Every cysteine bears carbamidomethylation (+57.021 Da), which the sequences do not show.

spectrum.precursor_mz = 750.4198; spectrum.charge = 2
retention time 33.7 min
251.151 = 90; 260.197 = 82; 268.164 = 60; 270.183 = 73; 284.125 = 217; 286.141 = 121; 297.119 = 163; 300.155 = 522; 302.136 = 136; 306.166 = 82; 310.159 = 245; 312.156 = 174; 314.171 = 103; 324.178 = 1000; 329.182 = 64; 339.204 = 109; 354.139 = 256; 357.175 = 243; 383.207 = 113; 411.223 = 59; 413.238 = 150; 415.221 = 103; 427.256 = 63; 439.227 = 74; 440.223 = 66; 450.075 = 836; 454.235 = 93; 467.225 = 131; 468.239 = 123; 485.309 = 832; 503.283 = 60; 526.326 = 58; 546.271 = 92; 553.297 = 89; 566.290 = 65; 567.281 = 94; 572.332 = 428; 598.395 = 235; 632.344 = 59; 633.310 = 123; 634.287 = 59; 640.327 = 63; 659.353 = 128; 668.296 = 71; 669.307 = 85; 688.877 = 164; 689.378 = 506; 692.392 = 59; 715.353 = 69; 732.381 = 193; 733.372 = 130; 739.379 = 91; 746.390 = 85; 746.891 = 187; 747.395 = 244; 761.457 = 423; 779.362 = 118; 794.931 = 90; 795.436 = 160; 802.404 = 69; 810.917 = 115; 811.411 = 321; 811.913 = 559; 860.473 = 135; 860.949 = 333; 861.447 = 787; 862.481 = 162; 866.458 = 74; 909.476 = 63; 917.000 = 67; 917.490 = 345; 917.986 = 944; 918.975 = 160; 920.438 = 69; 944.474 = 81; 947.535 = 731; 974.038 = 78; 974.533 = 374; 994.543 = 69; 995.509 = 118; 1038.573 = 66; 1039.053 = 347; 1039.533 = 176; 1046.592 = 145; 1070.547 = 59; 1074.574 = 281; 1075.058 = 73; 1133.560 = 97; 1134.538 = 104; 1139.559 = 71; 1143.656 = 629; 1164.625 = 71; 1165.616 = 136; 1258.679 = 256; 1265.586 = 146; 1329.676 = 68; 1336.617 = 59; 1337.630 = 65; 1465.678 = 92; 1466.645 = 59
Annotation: 485.309 -> y5, 598.395 -> y6 +L, 761.457 -> y7 +Y, 947.535 -> y8 +W, 1046.592 -> y9 +V, 1143.656 -> y10 +P, 572.332 -> y10++, 1258.679 -> y11 +D, 357.175 -> b4, 454.235 -> b5 +P, 553.297 -> b6 +V, 739.379 -> b7 +W, 329.182 -> a4, 268.164 -> internal-LPG, 286.141 -> internal-AVD, 312.156 -> internal-VDP, 339.204 -> internal-PGIA, 383.207 -> internal-PVW, 411.223 -> internal-VDPV, 546.271 -> internal-PVWY, 659.353 -> internal-PVWYL
First choice: AAVDPVWYLPGIAK - 0.99
Mods: none
Chemical formula: C73H110N16O18
Monoisotopic mass: 1498.8184 Da
Matched intensity: 27%
Backbone bonds with an ion: 7 of 13
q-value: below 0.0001
Observed mass: 1498.825 Da

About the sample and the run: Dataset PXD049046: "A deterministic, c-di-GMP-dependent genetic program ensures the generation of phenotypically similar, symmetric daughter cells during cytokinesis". Sample organism: Myxococcus xanthus. Protease for the digest: trypsin. Note that the data were acquired on Orbitrap Exploris 480 with HCD fragmentation.